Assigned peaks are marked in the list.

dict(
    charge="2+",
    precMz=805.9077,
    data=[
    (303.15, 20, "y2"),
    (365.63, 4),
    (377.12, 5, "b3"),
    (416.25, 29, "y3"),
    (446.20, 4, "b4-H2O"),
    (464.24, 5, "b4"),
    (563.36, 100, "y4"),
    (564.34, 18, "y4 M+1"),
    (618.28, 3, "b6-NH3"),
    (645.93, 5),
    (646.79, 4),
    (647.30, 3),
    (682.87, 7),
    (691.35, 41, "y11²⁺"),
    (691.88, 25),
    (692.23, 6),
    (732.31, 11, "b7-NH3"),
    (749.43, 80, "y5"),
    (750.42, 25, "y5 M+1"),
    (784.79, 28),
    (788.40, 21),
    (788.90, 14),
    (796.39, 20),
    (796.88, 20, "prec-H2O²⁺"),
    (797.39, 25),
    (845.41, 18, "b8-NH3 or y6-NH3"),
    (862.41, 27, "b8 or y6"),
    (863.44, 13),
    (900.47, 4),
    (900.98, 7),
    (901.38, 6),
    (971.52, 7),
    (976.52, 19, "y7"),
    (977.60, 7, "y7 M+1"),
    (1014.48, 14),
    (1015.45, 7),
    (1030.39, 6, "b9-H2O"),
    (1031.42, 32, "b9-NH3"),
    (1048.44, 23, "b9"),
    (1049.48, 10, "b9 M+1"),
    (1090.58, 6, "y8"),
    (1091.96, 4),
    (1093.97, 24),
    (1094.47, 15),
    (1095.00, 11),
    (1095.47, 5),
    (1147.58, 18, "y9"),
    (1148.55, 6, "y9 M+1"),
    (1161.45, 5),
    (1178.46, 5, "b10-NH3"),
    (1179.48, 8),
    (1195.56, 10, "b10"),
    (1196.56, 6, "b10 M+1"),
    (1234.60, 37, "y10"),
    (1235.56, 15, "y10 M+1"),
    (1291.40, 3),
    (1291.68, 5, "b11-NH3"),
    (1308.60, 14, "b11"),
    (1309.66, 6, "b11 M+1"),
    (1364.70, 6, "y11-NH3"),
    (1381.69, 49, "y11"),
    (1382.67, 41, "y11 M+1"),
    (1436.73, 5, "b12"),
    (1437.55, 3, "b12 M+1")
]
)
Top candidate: TQFSGNNLWFIQR, 99%
Chemical formula: C74H107N21O20
Theoretical neutral mass: 1609.8001 Da
Error: +0.4 ppm
Explained intensity: 72%
Backbone bonds with an ion: 10 of 12
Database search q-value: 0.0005
Neutral mass: 1609.801 Da

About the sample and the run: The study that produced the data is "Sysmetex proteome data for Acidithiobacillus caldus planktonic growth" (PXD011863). Taxon: Acidithiobacillus caldus. Sample conditions: material: planktonic cells. The protease used was trypsin. The instrument was LTQ Orbitrap Elite. The fragment scans are low resolution (about ±0.5 m/z).